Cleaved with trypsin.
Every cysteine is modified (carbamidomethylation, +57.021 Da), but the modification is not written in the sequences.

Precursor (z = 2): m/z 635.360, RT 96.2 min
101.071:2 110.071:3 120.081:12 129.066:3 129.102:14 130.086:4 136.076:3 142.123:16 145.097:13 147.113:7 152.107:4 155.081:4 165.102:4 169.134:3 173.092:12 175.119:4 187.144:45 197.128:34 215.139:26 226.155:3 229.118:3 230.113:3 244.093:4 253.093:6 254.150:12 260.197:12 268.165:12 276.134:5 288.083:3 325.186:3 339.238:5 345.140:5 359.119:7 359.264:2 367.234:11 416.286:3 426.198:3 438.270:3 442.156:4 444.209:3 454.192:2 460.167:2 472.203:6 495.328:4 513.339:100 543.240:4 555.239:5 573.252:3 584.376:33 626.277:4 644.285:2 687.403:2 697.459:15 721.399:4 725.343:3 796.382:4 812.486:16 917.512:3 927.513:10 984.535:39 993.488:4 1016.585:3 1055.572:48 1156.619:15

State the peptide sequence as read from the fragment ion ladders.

The neutral mass of the precursor (m/z 635.360, 2+) is 1268.705 Da.

y series, C-terminal residue first, counted from water plus a proton (19.018):
y1 147.113: +128.095 = K
y2 260.197: +113.084 = L/I
y3 359.264: +99.067 = V
y4 416.286: +57.022 = G
y5 513.339: +97.053 = P
y6 584.376: +71.037 = A
y7 697.459: +113.083 = L/I
y8 812.486: +115.027 = D
y9 927.513: +115.027 = D
y10 984.535: +57.022 = G
y11 1055.572: +71.037 = A
y12 1156.619: +101.047 = T
Taking the last y ion from MH+ leaves 113.09 = L/I

The b-ion series, read from the N-terminus, with a start of 1.007 (one proton):
b2 215.139: +214.132 = perhaps L/I + T (order unknown)
b ion 573.252: +358.113 = residues not identified by this step

Match: LTAGDDLAPGVLK, calculated mass 1268.698 Da. The mass differences alone cannot distinguish L from I.

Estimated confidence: strong
Peak annotations:
mz,ion
147.113,y1
260.197,y2
359.264,y3
416.286,y4
513.339,y5
584.376,y6
697.459,y7
812.486,y8
927.513,y9
984.535,y10
1055.572,y11
1156.619,y12
215.139,b2
573.252,b6
129.102,y1-H2O
130.086,y1-NH3
197.128,b2-H2O
268.165,b3-H2O
325.186,b4-H2O
555.239,b6-H2O
187.144,a2
101.071,internal-AG-CO
129.066,internal-AG
145.097,internal-TA-CO
155.081,internal-PG
173.092,internal-TA
229.118,internal-DL
230.113,internal-TAG
244.093,internal-AGD
254.150,internal-PGV
288.083,internal-GDD
345.140,internal-TAGD
359.119,internal-AGDD
367.234,internal-PGVL